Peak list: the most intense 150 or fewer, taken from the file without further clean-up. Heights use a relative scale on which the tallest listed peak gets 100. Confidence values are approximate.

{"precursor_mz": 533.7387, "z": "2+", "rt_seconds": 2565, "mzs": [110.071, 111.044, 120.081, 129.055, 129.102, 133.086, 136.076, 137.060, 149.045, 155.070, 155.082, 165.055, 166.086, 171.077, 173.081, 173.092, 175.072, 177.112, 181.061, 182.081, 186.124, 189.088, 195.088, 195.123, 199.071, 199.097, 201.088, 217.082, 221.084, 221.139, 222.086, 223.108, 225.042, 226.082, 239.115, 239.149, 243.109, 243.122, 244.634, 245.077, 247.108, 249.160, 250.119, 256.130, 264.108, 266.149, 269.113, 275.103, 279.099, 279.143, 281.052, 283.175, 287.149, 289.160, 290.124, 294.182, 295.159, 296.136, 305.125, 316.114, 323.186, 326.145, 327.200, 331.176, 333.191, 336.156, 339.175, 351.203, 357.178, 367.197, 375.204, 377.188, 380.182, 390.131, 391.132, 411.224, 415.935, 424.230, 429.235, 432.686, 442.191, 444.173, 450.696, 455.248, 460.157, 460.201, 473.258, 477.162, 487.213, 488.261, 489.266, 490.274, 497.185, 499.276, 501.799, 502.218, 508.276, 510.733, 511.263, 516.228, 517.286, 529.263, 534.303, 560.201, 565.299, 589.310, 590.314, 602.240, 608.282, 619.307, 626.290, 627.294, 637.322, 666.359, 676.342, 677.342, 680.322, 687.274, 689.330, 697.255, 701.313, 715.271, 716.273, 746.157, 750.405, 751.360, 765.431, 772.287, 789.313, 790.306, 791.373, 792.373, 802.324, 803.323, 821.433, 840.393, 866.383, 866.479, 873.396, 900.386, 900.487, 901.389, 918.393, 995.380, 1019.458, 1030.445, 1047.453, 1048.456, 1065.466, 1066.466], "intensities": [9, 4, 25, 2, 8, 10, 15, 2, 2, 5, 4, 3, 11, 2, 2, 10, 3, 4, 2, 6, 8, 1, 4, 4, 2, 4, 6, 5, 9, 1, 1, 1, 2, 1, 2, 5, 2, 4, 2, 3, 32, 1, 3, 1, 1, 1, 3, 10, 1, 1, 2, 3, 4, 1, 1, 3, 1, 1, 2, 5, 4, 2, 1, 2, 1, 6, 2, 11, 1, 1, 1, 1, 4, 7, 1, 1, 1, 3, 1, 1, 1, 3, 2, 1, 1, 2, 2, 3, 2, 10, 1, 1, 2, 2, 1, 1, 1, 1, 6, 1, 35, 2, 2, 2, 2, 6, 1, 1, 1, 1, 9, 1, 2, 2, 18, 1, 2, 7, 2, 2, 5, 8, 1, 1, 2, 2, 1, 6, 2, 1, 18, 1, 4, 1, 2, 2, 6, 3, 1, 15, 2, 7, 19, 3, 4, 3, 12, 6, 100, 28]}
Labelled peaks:
166.086: y1
380.182: y3
508.276: y4
565.299: y5
680.322: y6
751.360: y7
866.383: y8
201.088: b2
316.114: b3
802.324: b8
442.191: b9-H2O(2+)
173.092: a2
1066.466: parent
120.081: immonium F
803.323: b8+i
Putative peptide: AEDADGKDVF 90%
Calculated monoisotopic mass: 1065.4615 Da
Precursor mass error: +1.3 ppm
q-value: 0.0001
Source protein: C1GALT1-specific chaperone 1 (C1GALT1C1, Q96EU7)
Position in protein: 237-246
Precursor neutral mass: 1065.463 Da
Order not fixed by the main ion series: A1-E2
Another precursor seems to contribute: AETVQTVRY, 2+, precursor 533.78. Ions: y1 182.081, b5 529.263, y5 666.359, y6 765.431, y7 866.479

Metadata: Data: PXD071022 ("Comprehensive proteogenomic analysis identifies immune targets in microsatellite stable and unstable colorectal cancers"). Sample: Homo sapiens. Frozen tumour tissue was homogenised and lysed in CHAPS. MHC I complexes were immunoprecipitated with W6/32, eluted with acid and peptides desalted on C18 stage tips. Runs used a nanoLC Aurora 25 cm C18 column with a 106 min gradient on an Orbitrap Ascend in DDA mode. Sample details: material: primary tumor tissue (sigmoid colon); clinical group: colon adenocarcinoma; extract: HLA class I peptides (W6/32 immunoprecipitation). No protease digestion was performed before the peptides were measured. What were the spectra measured on? Orbitrap Ascend.